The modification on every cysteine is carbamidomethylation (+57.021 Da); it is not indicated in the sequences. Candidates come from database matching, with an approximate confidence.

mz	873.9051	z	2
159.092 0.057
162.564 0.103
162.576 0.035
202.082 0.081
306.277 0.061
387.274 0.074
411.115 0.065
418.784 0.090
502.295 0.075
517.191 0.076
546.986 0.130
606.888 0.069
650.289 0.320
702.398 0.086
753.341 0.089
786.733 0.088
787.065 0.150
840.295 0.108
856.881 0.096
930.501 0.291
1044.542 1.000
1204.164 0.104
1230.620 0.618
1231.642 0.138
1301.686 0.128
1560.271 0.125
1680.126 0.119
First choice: SNEDAWNNNSIDLVR
Chance of being right: 99%
Elemental formula: C72H111N23O28; Calculated mass: 1745.7969 Da; Precursor mass error: -0.7 ppm; Explained intensity: 55%; Protein match: Acyl-coenzyme A oxidase (acox1, A0A6P6KC05); Residues the ladder does not order: S1-N2, E3-D4, N8-I11, L13-R15
Annotation: imm. W 159.092; b2+ 202.082; y3+ 387.274; y4+ 502.295; b5+ 517.191; y8+ 930.501; y9+ 1044.542; y10+ 1230.620; y11+ 1301.686

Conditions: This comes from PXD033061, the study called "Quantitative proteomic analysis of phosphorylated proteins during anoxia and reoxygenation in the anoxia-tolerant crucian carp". The sample was sourced from Carassius carassius. Recorded for this sample: material: brain; extract: phosphopeptides (TiO2 enrichment). The proteins had been digested by trypsin. Which instrument? Q Exactive.